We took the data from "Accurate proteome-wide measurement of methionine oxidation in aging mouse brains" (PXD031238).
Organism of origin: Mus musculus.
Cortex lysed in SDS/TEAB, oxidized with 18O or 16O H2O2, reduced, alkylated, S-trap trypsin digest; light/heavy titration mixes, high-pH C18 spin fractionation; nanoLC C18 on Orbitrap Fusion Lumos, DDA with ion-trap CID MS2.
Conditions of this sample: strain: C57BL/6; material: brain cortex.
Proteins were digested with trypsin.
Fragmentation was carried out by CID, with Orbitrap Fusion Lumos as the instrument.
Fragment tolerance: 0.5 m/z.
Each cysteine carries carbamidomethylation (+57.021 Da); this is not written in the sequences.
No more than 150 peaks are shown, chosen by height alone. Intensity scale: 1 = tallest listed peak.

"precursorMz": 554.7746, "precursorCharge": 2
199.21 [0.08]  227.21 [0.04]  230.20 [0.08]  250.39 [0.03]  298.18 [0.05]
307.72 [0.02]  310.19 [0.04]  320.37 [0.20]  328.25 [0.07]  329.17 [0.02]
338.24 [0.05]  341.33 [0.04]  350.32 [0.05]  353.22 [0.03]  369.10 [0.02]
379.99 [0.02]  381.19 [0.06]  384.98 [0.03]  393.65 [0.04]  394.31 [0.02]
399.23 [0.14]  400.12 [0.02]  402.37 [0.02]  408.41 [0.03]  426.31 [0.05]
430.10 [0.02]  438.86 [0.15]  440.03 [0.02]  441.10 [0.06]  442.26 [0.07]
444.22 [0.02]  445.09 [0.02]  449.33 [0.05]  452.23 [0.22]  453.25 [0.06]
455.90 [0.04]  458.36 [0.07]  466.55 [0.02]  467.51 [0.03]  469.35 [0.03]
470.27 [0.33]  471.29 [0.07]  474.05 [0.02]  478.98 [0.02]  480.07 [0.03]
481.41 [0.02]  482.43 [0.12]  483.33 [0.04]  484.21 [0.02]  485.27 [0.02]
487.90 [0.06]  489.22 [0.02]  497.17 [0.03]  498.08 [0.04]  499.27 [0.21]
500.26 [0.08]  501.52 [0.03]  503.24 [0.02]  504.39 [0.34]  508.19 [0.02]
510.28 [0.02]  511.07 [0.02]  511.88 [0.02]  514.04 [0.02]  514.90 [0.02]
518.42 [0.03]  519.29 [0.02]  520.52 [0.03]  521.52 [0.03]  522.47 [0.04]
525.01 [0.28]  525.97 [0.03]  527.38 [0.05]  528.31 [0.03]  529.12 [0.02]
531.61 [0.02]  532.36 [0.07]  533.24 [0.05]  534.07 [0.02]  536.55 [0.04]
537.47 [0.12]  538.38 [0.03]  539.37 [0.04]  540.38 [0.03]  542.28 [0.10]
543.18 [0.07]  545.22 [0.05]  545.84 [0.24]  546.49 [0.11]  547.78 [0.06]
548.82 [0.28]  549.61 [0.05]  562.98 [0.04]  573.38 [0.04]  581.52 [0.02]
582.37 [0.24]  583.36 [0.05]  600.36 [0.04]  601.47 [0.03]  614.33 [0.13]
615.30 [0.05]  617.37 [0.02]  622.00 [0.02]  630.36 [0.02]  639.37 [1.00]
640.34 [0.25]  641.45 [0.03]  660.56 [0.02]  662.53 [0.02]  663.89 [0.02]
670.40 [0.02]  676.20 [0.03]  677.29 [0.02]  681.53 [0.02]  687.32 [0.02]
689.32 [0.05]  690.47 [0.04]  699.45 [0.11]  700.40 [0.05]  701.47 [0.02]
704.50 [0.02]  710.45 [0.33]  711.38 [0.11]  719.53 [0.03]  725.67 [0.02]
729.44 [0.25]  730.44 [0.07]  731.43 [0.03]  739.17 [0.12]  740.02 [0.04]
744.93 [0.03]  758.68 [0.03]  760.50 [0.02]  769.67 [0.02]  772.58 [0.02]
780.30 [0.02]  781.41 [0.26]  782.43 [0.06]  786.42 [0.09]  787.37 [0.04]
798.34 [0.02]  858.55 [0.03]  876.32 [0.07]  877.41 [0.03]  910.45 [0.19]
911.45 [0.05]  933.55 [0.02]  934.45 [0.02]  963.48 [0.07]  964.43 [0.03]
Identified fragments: 338.24 is y2; 542.28 is y4; 639.37 is y5; 320.37 is y5++; 710.45 is y6; 781.41 is y7; 910.45 is y8; 504.39 is y9++; 199.21 is b2; 328.25 is b3; 399.23 is b4; 470.27 is b5; 310.19 is b3-H2O; 381.19 is b4-H2O; 452.23 is b5-H2O; 545.84 is parent-H2O++; 400.12 is b4 13C; 453.25 is b5-H2O 13C; 471.29 is b5 13C; 640.34 is y5 13C; 711.38 is y6 13C; 782.43 is y7 13C; 911.45 is y8 13C
Proposed sequence: TPEAAPGFYR
How sure: 0.99
Could also be: none found
Modified residues: none | Monoisotopic mass: 1107.5349 Da | Mass error: -0.2 ppm | Intensity explained: 42% | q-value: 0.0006 | Taxon: Mus musculus | Residues whose order the peaks leave open: G7-F8, Y9-R10